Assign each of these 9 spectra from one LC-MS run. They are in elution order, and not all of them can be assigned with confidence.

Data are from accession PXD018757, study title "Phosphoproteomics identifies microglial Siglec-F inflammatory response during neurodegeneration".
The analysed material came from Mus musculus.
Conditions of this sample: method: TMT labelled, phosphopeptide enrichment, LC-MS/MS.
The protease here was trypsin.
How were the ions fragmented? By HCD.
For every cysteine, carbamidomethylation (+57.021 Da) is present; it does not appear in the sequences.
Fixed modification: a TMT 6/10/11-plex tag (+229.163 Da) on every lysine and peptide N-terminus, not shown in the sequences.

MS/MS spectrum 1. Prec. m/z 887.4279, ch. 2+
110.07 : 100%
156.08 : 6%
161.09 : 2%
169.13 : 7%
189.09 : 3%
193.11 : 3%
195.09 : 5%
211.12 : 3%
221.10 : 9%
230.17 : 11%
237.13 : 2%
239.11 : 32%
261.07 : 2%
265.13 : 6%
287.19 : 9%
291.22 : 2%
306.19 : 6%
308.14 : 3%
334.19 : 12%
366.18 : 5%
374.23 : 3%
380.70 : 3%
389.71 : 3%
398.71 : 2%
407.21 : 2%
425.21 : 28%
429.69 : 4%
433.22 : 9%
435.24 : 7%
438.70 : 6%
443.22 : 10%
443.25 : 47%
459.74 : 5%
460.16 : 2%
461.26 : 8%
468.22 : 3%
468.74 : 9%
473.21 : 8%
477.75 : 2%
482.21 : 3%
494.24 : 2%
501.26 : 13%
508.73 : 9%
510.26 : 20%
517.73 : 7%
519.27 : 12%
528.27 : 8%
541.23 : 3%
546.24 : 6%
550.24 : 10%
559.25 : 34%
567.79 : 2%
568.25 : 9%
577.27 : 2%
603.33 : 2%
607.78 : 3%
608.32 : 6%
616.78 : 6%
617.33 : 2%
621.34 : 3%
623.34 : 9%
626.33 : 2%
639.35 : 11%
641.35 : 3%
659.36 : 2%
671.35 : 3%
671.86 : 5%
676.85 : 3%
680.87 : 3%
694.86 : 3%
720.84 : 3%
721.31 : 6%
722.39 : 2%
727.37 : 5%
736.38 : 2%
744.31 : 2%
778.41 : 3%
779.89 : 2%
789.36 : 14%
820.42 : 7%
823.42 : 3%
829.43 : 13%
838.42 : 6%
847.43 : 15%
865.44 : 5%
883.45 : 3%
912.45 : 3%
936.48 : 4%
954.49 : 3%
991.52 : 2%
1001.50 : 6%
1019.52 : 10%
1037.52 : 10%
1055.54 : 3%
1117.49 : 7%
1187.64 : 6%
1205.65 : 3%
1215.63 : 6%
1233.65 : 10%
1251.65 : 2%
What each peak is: [(443.22, "y(4)"), (639.35, "y(6) +PV"), (287.19, "b(1) +G"), (374.23, "b(2) +S"), (461.26, "b(3) +S"), (659.36, "b(5) +PT"), (883.45, "b(7) +HS"), (954.49, "b(8) +A"), (477.75, "b(8)(2+)"), (568.25, "b(9)(2+) +T(+79.97)"), (616.78, "b(10)(2+) +P"), (425.21, "y(4)-H2O"), (621.34, "y(6)-H2O"), (722.39, "y(7)-H3PO4"), (443.25, "b(3)-H2O"), (641.35, "b(5)-H2O"), (778.41, "b(6)-H2O"), (865.44, "b(7)-H2O"), (433.22, "b(7)-H2O(2+)"), (936.48, "b(8)-H2O"), (468.74, "b(8)-H2O(2+)"), (1037.52, "b(9)-H3PO4"), (1117.49, "b(9)-H2O"), (519.27, "b(9)-H3PO4(2+)"), (559.25, "b(9)-H2O(2+)"), (567.79, "b(10)-H3PO4(2+)"), (607.78, "b(10)-H2O(2+)"), (1233.65, "b(11)-H3PO4"), (617.33, "b(11)-H3PO4(2+)"), (736.38, "b(13)-H3PO4(2+)"), (779.89, "b(14)-H3PO4(2+)"), (161.09, "internal-TS-CO"), (189.09, "internal-TS"), (211.12, "internal-TH-CO"), (221.10, "internal-TH-H2O"), (237.13, "internal-VH"), (239.11, "internal-TH"), (334.19, "internal-PVH"), (435.24, "internal-PVHT"), (494.24, "internal-PTHSA"), (110.07, "immonium H"), (230.17, "whole tag")]
Leading candidate: GSSPTHSAT(+79.97)PVHTSV
Confidence: 50%
Competing matches: GSSPTHS(+79.97)ATPVHTSV, 25%; GSS(+79.97)PTHSATPVHTSV, 15%; GSSPT(+79.97)HSATPVHTSV, 5%

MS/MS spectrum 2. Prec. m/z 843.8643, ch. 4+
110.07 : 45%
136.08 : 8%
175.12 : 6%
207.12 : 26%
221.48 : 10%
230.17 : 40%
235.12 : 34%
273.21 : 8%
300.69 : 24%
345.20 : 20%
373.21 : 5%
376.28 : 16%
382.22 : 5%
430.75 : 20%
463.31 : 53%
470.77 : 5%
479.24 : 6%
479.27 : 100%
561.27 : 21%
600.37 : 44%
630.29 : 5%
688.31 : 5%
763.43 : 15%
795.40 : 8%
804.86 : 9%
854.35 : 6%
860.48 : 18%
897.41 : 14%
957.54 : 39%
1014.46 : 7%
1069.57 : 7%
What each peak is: [(376.28, "y(1) +K"), (463.31, "y(2) +S"), (600.37, "y(3) +H"), (300.69, "y(3)(2+)"), (763.43, "y(4) +Y"), (382.22, "y(4)(2+)"), (860.48, "y(5) +P"), (430.75, "y(5)(2+)"), (957.54, "y(6) +P"), (479.27, "y(6)(2+)"), (345.20, "b(1) +D"), (561.27, "b(3) +TD"), (373.21, "y(4)-H2O(2+)"), (630.29, "b(4)-H2O"), (207.12, "internal-PH-CO"), (235.12, "internal-PH"), (110.07, "immonium H"), (136.08, "immonium Y"), (230.17, "whole tag")]
Leading candidate: DTDSTGS(+79.97)PDRDGM(+15.99)QPS(+79.97)PHEPPYHSK
Confidence: 30%
Competing matches: DTDS(+79.97)TGSPDRDGM(+15.99)QPS(+79.97)PHEPPYHSK, 25%; DTDS(+79.97)TGS(+79.97)PDRDGM(+15.99)QPSPHEPPYHSK, 20%; DTDST(+79.97)GSPDRDGM(+15.99)QPS(+79.97)PHEPPYHSK, 5%

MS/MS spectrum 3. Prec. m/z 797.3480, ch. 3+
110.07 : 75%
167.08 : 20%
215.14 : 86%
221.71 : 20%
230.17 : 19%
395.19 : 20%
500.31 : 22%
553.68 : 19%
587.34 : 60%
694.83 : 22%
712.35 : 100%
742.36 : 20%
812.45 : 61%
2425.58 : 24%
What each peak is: [(215.14, "y(2) +PV"), (500.31, "b(3) +AAQ"), (587.34, "b(4) +S"), (812.45, "b(6) +PQ"), (712.35, "b(12)(2+)"), (110.07, "immonium H"), (230.17, "whole tag")]
Leading candidate: AAQSPQQHSSGDPTEEES(+79.97)PV
Confidence: 80%
Competing matches: AAQSPQQHSSGDPT(+79.97)EEESPV, 10%

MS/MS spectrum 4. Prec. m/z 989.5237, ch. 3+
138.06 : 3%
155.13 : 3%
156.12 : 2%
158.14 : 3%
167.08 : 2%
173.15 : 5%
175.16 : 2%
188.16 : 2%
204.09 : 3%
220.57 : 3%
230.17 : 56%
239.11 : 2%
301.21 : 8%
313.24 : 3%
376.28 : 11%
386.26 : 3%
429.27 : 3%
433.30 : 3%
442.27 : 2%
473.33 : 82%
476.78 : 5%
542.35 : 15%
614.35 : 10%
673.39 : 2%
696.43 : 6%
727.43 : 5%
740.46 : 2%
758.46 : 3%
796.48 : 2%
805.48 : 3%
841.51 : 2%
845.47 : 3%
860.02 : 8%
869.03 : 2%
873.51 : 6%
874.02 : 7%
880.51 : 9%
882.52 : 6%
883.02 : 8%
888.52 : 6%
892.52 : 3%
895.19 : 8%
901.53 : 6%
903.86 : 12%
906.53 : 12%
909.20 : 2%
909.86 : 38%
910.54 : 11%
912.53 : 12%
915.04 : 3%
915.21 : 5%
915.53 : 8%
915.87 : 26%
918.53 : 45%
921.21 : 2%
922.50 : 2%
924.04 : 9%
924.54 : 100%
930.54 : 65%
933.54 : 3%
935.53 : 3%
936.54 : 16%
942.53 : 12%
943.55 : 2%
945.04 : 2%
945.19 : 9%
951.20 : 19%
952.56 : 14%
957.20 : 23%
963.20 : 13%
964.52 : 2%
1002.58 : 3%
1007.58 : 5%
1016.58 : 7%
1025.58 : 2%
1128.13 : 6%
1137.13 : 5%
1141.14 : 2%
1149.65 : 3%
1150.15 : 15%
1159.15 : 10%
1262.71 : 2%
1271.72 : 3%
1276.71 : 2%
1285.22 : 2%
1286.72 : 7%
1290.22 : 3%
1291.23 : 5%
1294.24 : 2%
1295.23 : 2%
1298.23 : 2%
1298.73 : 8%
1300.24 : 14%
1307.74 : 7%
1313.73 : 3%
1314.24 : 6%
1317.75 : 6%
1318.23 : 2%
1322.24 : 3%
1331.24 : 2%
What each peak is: [(376.28, "y(1) +K"), (473.33, "y(2) +P"), (301.21, "b(1) +A"), (429.27, "b(2) +Q"), (614.35, "b(4) +GQ"), (727.43, "b(5) +I"), (442.27, "b(6)(2+) +R"), (922.50, "b(12)(2+)"), (542.35, "y(3)-H3PO4"), (740.46, "y(5)-H3PO4"), (924.54, "y(7)-H3PO4"), (1025.58, "y(8)-H3PO4"), (1128.13, "y(16)-H3PO4(2+)"), (952.56, "b(7)-H3PO4"), (476.78, "b(7)-H3PO4(2+)"), (873.51, "b(12)-H3PO4(2+)"), (924.04, "b(13)-H3PO4(2+)"), (964.52, "b(13)-NH3(2+)"), (230.17, "whole tag"), (874.02, "b(12)-H3PO4(2+) M+1")]
Leading candidate: AQGQIRS(+79.97)PTKTHTPSPTS(+79.97)PK
Confidence: 65%
Competing matches: AQGQIRS(+79.97)PTKTHTPS(+79.97)PTSPK, 30%

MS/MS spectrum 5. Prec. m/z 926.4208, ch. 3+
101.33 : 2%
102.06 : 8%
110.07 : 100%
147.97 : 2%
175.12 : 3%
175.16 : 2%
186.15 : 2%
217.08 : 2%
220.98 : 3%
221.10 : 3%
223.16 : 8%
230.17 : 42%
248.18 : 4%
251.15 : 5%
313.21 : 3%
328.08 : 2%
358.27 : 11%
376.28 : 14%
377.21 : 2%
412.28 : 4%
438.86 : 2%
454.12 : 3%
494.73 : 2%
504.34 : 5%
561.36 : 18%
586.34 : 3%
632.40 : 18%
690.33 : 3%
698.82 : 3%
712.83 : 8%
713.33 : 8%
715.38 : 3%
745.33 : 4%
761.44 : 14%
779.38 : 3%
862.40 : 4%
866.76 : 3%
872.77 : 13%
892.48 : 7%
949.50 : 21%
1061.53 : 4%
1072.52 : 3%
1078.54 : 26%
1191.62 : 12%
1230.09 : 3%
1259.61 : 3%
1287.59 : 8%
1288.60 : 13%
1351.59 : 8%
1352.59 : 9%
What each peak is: [(376.28, "y(1) +K"), (504.34, "y(2) +Q"), (561.36, "y(3) +G"), (632.40, "y(4) +A"), (761.44, "y(5) +E"), (892.48, "y(6) +M"), (949.50, "y(7) +G"), (1078.54, "y(8) +E"), (1191.62, "y(9) +L"), (377.21, "b(1) +M(+15.99)"), (779.38, "b(5)"), (358.27, "y(1)-H2O"), (412.28, "b(2)-CH4SO"), (586.34, "b(4)-CH4SO"), (715.38, "b(5)-CH4SO"), (1351.59, "b(11)-H3PO4"), (217.08, "internal-SE"), (223.16, "internal-HL-CO"), (251.15, "internal-HL"), (102.06, "immonium E"), (110.07, "immonium H"), (230.17, "whole tag"), (1352.59, "b(11)-H3PO4 M+1")]
Leading candidate: M(+15.99)VSSEGS(+79.97)TESEHLEGMEAGQK
Confidence: 45%
Competing matches: M(+15.99)VSSEGSTES(+79.97)EHLEGMEAGQK, 25%; M(+15.99)VSSEGST(+79.97)ESEHLEGMEAGQK, 25%

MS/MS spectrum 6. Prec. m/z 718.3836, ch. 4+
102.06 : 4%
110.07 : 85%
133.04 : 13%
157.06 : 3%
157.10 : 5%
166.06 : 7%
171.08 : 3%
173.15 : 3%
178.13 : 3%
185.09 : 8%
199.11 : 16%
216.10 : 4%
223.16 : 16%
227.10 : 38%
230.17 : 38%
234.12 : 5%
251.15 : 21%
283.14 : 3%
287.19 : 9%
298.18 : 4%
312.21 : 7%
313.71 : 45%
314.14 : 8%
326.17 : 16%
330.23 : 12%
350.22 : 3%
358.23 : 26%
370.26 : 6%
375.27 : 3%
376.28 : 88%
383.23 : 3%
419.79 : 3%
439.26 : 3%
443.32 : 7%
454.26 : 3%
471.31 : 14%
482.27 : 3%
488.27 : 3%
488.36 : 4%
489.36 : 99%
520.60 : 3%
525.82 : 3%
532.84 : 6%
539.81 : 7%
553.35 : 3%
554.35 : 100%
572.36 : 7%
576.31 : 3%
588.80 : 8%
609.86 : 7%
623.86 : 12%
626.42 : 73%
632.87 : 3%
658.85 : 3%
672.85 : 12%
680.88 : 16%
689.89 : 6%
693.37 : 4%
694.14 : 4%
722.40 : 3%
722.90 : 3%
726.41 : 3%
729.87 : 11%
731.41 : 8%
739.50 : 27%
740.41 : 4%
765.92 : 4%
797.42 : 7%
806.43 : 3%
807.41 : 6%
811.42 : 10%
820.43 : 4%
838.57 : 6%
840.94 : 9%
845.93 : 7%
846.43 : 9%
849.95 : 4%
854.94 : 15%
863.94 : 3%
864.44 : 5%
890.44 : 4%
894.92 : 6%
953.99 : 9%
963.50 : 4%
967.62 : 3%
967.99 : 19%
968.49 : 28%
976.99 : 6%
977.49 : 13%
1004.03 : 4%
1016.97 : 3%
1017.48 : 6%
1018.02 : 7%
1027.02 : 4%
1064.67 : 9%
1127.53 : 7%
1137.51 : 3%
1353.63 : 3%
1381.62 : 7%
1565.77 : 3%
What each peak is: [(376.28, "y(1) +K"), (489.36, "y(2) +L"), (626.42, "y(3) +H"), (313.71, "y(3)(2+)"), (739.50, "y(4) +I"), (370.26, "y(4)(2+)"), (838.57, "y(5) +V"), (419.79, "y(5)(2+)"), (967.62, "y(6) +E"), (1064.67, "y(7) +P"), (532.84, "y(7)(2+)"), (287.19, "b(1) +G"), (358.23, "b(2) +A"), (471.31, "b(3) +I"), (572.36, "b(4) +T"), (588.80, "b(9)(2+)"), (672.85, "b(11)(2+) +PA"), (729.87, "b(12)(2+) +N"), (1016.97, "b(17)(2+)"), (554.35, "b(4)-H2O"), (539.81, "b(9)-H3PO4(2+)"), (623.86, "b(11)-H3PO4(2+)"), (680.88, "b(12)-H3PO4(2+)"), (731.41, "b(13)-H3PO4(2+)"), (811.42, "b(14)-H3PO4(2+)"), (854.94, "b(15)-H3PO4(2+)"), (894.92, "b(15)-H2O(2+)"), (967.99, "b(17)-H3PO4(2+)"), (330.23, "a(2)"), (443.32, "a(3)"), (157.10, "internal-SP-CO"), (185.09, "internal-SP"), (199.11, "internal-TP"), (216.10, "internal-NT"), (223.16, "internal-IH-CO"), (227.10, "internal-PE"), (251.15, "internal-IH"), (283.14, "internal-PAN"), (314.14, "internal-SPE"), (326.17, "internal-PEV"), (350.22, "internal-VIH"), (383.23, "internal-AITP"), (439.26, "internal-PEVI"), (576.31, "internal-PEVIH"), (102.06, "immonium E"), (110.07, "immonium H"), (133.04, "immonium C(cam)"), (230.17, "whole tag"), (968.49, "b(17)-H3PO4(2+) M+1"), (1017.48, "b(17)(2+) M+1")]
Leading candidate: GAITPPRSS(+79.97)PANTCSPEVIHLK
Confidence: 55%
Competing matches: GAIT(+79.97)PPRSSPANTCSPEVIHLK, 25%; GAITPPRS(+79.97)SPANTCSPEVIHLK, 15%

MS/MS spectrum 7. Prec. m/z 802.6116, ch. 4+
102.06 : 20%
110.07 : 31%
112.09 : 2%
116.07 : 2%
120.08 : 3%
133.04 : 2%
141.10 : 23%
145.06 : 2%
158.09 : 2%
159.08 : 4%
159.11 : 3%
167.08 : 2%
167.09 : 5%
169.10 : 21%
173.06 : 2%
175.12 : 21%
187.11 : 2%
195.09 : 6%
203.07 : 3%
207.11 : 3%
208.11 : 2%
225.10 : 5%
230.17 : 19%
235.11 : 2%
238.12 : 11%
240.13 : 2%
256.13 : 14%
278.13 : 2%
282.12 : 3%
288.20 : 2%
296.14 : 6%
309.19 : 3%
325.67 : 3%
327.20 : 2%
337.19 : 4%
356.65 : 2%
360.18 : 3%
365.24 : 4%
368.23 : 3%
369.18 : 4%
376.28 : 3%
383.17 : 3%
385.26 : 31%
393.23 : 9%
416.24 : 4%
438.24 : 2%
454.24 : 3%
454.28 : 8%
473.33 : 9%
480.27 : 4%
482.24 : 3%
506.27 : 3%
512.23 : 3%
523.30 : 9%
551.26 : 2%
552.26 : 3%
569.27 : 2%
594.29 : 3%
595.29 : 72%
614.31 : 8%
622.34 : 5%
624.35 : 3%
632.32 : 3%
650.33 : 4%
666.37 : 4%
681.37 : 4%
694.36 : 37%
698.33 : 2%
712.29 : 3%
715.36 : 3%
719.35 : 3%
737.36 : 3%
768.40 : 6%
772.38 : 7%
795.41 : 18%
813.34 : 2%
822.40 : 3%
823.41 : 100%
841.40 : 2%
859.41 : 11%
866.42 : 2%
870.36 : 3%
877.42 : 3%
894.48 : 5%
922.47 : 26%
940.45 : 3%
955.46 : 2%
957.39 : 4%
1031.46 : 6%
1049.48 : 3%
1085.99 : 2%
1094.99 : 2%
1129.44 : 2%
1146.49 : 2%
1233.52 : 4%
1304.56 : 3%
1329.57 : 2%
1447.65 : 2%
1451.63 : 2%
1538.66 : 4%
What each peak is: [(175.12, "y(1) +R"), (288.20, "y(2) +L"), (385.26, "y(3) +P"), (552.26, "y(4) +S(+79.97)"), (712.29, "y(5) +C"), (356.65, "y(5)(2+)"), (813.34, "y(6) +T"), (870.36, "y(7) +G"), (957.39, "y(8) +S"), (1129.44, "y(10) +GD"), (393.23, "b(1) +Y"), (480.27, "b(2) +S"), (595.29, "b(3) +D"), (694.36, "b(4) +V"), (823.41, "b(5) +E"), (922.47, "b(6) +V"), (158.09, "y(1)-NH3"), (368.23, "y(3)-NH3"), (454.28, "y(4)-H3PO4"), (614.31, "y(5)-H3PO4"), (715.36, "y(6)-H3PO4"), (772.38, "y(7)-H3PO4"), (859.41, "y(8)-H3PO4"), (1031.46, "y(10)-H3PO4"), (1146.49, "y(11)-H3PO4"), (1233.52, "y(12)-H3PO4"), (1304.56, "y(13)-H3PO4"), (1451.63, "y(14)-H3PO4"), (1538.66, "y(15)-H3PO4"), (365.24, "a(1)"), (666.37, "a(4)"), (795.41, "a(5)"), (894.48, "a(6)"), (141.10, "internal-PA-CO"), (145.06, "internal-SG"), (159.08, "internal-AS"), (159.11, "internal-SV-CO"), (167.09, "internal-GH-CO"), (169.10, "internal-PA"), (173.06, "internal-DG"), (187.11, "internal-SV"), (195.09, "internal-GH"), (203.07, "internal-SD"), (207.11, "internal-SF-CO"), (225.10, "internal-HS"), (235.11, "internal-SF"), (238.12, "internal-PAS-H2O"), (256.13, "internal-PAS"), (278.13, "internal-TGH-H2O"), (282.12, "internal-GHS"), (296.14, "internal-TGH"), (383.17, "internal-TGHS"), (102.06, "immonium E"), (110.07, "immonium H"), (112.09, "immonium R-NH3"), (120.08, "immonium F"), (133.04, "immonium C(cam)"), (230.17, "whole tag")]
Leading candidate: YSDVEVPASVTGHSFASDGDSGTCS(+79.97)PLR
Confidence: 99%
PTMs: phosphorylation on S25 | Theoretical neutral mass: 3206.4066 Da | Mass error: +3.3 ppm

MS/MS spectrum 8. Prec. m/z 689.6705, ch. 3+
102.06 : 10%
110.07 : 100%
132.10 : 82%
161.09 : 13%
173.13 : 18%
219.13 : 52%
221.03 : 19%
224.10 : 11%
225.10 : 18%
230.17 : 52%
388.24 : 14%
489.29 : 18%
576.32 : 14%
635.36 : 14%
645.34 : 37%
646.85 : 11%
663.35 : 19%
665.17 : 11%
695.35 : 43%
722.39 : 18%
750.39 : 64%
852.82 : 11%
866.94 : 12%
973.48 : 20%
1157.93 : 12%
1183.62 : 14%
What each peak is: [(132.10, "y(1) +L"), (219.13, "y(2) +S"), (388.24, "b(2) +SA"), (489.29, "b(3) +T"), (576.32, "b(4) +S"), (663.35, "b(5) +S"), (750.39, "b(6) +S"), (645.34, "b(5)-H2O"), (973.48, "b(9)-H3PO4"), (1183.62, "b(11)-H3PO4"), (635.36, "a(5)"), (722.39, "a(6)"), (225.10, "internal-HS"), (102.06, "immonium E"), (110.07, "immonium H"), (230.17, "whole tag")]
Leading candidate: SATSSSPGS(+79.97)PIHSLETSL
Confidence: 45%
Competing matches: SATSSSPGS(+79.97)PLHSLETSL, 45%

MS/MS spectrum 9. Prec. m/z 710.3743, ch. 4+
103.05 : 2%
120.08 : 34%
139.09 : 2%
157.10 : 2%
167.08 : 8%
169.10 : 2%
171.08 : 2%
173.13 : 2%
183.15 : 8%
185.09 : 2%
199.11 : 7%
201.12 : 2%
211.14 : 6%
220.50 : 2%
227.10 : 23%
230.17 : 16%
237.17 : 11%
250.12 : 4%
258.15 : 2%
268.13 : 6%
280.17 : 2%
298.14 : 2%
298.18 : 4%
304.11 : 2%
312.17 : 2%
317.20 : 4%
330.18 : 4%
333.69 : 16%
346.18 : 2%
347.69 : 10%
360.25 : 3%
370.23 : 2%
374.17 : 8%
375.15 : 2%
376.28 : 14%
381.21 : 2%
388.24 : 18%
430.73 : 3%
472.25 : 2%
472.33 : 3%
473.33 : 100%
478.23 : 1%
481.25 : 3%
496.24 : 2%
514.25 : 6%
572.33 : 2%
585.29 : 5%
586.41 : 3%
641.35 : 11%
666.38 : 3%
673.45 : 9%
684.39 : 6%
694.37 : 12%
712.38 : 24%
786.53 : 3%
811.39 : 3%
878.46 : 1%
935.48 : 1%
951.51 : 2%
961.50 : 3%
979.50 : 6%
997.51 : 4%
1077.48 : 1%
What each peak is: [(376.28, "y(1) +K"), (473.33, "y(2) +P"), (237.17, "y(2)(2+)"), (586.41, "y(3) +I"), (673.45, "y(4) +S"), (786.53, "y(5) +L"), (317.20, "b(1) +S"), (388.24, "b(2) +A"), (572.33, "b(4) +PS"), (370.23, "b(2)-H2O"), (641.35, "b(5)-H2O"), (712.38, "b(6)-H2O"), (997.51, "b(9)-H3PO4"), (1077.48, "b(9)-H2O"), (360.25, "a(2)"), (157.10, "internal-PS-CO"), (167.08, "internal-PS-H2O"), (169.10, "internal-AP"), (173.13, "internal-LS-CO"), (183.15, "internal-PL-CO"), (185.09, "internal-PS"), (199.11, "internal-PE-CO"), (201.12, "internal-LS"), (211.14, "internal-PL"), (227.10, "internal-PE"), (280.17, "internal-PLS-H2O"), (298.14, "internal-APE"), (298.18, "internal-PLS"), (304.11, "internal-STD"), (374.17, "internal-PEF"), (375.15, "internal-STDA"), (514.25, "internal-PLSTD"), (585.29, "internal-PLSTDA"), (120.08, "immonium F"), (230.17, "whole tag")]
Leading candidate: SAPSSAPST(+79.97)PLSTDAPEFLSIPK
Confidence: 40%
Competing matches: SAPSS(+79.97)APSTPLSTDAPEFLSIPK, 25%; SAPSSAPS(+79.97)TPLSTDAPEFLSIPK, 15%